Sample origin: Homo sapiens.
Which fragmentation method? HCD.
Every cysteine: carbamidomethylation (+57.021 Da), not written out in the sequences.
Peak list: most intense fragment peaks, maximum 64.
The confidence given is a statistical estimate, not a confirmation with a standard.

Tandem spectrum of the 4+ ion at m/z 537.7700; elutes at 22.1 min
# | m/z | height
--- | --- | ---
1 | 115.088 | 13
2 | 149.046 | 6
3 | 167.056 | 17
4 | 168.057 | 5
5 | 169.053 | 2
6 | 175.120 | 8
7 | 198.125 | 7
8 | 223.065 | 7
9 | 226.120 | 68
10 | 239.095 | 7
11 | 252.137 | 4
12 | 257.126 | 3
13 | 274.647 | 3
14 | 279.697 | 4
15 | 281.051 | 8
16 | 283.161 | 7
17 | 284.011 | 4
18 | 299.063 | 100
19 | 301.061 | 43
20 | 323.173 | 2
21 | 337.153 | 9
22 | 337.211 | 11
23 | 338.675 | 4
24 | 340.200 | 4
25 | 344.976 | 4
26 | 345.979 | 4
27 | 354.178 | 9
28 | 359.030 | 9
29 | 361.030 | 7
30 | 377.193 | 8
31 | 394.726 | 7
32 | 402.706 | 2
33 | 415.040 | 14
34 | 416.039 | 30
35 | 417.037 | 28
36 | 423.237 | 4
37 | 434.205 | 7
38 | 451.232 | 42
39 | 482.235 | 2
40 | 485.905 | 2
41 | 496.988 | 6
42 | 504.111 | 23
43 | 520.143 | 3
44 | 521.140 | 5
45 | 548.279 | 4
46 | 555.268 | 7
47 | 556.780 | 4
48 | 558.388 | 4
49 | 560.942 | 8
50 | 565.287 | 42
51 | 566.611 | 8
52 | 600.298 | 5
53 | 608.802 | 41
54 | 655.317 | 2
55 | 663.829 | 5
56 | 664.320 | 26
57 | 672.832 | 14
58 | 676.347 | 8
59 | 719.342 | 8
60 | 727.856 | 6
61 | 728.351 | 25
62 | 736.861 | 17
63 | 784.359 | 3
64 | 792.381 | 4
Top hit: PQPQPQQQSPEDDDRKVR 99%
Modified residues: none | Theoretical neutral mass: 2147.0356 Da | Error: +7.1 ppm | Explained intensity: 48% | Source protein: Basic leucine zipper transcriptional factor ATF-like 3 (BATF3, Q9NR55) | Residues: 23-40
Annotated peaks: 175.120 -> y(1); 198.125 -> a(2); 226.120 -> b(2); 257.126 -> internal QQ; 279.697 -> y(4)²⁺; 323.173 -> b(3); 337.211 -> y(5)²⁺; 354.178 -> internal QPQ; 377.193 -> y(9)³⁺; 394.726 -> y(6)²⁺; 423.237 -> a(4); 434.205 -> b(4)-NH3; 451.232 -> b(4); 482.235 -> internal QPQQ; 558.388 -> y(4); 565.287 -> y(9)²⁺; 566.611 -> y(14)³⁺; 608.802 -> y(10)²⁺; 663.829 -> y(11)-H2O²⁺; 664.320 -> y(11)-NH3²⁺; 672.832 -> y(11)²⁺; 676.347 -> b(6); 727.856 -> y(12)-H2O²⁺; 728.351 -> y(12)-NH3²⁺; 736.861 -> y(12)²⁺; 792.381 -> y(13)-NH3²⁺